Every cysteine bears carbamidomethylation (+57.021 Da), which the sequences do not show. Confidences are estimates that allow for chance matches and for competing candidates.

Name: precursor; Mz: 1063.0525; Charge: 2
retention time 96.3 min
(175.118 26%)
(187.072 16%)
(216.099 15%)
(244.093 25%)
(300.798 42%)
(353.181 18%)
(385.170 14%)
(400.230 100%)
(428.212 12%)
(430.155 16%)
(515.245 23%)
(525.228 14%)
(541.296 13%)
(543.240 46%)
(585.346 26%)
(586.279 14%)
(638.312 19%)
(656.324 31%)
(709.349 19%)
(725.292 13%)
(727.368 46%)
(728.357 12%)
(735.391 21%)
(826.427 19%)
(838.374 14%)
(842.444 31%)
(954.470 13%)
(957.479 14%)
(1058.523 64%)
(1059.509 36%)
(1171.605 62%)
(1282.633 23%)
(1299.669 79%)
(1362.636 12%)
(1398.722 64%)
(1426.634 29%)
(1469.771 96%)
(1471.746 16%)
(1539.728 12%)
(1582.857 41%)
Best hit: DAGEGLLAVQITDQEGKPQR
Estimated probability: 0.99
PTMs: none; Elemental formula: C89H149N27O33; Share of listed intensity explained: 78%; Protein's organism: Rattus norvegicus; Residues the ladder does not order: D1-A2, E4-G5, Q14-E15, G16-K17, P18-Q19
Identified fragments: 400.23 -> y_3; 1469.77 -> y_13; 1299.67 -> y_11; 1058.52 -> y_9; 1398.72 -> y_12; 1171.61 -> y_10; 543.24 -> b_6; 727.37 -> b_8; 1582.86 -> y_14; 842.44 -> y_7; 656.32 -> b_7; 585.35 -> y_5; 175.12 -> y_1; 244.09 -> b_3; 1282.63 -> y_11-17; 515.25 -> a_6; 735.39 -> y_13(2+); 709.35 -> b_8-18; 826.43 -> b_9; 638.31 -> b_7-18; 430.16 -> b_5; 187.07 -> b_2; 216.10 -> a_3; 957.48 -> y_8; 525.23 -> b_6-18

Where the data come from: organism=Rattus norvegicus. Conditions of this sample: strain: Sprague-Dawley; material: liver; treatment: disulfiram; dose: 100 mg/kg body weight; medium: standard diet; time: 12 weeks. The enzyme used for digestion was trypsin. How were the spectra acquired? On Q Exactive, using HCD.